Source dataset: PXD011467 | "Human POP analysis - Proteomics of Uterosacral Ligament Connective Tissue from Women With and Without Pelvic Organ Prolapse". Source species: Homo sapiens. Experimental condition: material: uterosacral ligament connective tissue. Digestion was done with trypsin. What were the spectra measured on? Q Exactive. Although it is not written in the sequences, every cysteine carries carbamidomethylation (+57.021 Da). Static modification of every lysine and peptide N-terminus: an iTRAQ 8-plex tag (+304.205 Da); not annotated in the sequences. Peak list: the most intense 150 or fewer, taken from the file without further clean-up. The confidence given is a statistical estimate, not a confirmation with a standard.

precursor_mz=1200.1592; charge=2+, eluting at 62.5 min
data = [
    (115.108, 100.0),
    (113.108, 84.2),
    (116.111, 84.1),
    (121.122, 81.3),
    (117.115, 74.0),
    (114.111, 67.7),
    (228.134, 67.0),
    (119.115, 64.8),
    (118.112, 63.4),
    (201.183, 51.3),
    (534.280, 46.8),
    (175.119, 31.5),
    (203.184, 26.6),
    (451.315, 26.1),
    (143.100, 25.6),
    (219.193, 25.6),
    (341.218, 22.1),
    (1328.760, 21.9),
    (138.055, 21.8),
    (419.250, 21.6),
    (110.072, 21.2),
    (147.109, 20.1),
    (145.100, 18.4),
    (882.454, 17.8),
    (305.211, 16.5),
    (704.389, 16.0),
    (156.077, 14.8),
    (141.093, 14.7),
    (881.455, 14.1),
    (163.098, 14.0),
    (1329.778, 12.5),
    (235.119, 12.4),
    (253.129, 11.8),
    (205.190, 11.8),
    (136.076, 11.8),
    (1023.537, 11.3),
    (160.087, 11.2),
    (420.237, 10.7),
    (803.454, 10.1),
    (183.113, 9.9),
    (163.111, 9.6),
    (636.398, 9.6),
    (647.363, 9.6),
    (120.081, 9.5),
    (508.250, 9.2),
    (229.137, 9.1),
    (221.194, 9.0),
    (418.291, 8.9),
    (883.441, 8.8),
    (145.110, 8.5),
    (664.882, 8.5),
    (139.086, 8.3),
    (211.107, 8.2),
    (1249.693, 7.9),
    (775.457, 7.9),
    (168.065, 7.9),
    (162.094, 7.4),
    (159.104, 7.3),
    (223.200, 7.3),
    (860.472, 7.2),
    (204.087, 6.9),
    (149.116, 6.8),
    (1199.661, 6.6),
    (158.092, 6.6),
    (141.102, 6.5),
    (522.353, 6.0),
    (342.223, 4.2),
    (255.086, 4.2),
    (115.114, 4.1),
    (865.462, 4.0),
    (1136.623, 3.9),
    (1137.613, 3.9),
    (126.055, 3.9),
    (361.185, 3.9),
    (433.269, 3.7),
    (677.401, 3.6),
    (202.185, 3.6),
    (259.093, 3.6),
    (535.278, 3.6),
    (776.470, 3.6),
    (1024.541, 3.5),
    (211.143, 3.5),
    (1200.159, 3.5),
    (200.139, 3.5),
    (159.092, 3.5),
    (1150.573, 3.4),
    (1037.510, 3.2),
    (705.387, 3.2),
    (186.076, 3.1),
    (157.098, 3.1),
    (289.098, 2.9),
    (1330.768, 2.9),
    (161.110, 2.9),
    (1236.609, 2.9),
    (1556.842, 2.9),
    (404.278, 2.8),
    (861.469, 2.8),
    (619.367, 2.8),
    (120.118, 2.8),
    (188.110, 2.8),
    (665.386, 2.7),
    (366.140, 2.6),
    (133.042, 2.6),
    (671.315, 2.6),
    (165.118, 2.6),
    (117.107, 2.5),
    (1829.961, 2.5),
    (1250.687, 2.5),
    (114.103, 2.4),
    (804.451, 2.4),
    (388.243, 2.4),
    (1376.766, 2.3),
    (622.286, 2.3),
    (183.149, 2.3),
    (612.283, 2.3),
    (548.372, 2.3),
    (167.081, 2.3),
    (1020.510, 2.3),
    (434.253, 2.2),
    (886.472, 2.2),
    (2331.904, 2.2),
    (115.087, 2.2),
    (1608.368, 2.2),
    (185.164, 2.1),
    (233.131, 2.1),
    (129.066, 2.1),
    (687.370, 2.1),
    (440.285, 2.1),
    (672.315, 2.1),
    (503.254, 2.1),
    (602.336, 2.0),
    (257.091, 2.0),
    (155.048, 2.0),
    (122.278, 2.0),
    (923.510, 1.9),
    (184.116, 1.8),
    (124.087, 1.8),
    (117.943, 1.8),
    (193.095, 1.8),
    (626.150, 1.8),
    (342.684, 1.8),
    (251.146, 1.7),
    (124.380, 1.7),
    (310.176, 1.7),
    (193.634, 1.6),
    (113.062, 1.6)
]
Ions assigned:
115.108	reporter
113.108	reporter
116.111	reporter
121.122	reporter
117.115	reporter
114.111	reporter
119.115	reporter
118.112	reporter
534.280	b2
451.315	y1
419.250	b1
305.211	whole tag
704.389	b4
136.076	imm Y
1023.537	b7
803.454	b5
636.398	y3
647.363	b3
1249.693	b9
775.457	a5
860.472	b6
522.353	y2
115.114	reporter
865.462	y5
1136.623	b8
535.278	b2 iso1
1024.541	b7 iso1
1037.510	y7
705.387	b4 iso1
861.469	b6 iso1
619.367	a3
120.118	reporter
117.107	reporter
1250.687	b9 iso1
114.103	reporter
804.451	b5 iso1
1376.766	y10
Top hit: NDLGVGYLLIGDNDNAK - 99%
Modified residues: only the fixed ones
Formula: C91[13C]14H171N27[15N]2O34
Theoretical neutral mass: 2398.2954 Da
Intensity explained: 51%
Source protein: Aspartyl/asparaginyl beta-hydroxylase (ASPH, Q12797)
Taxon: Homo sapiens
Stretches of unproven order: G11-D12, N13-D14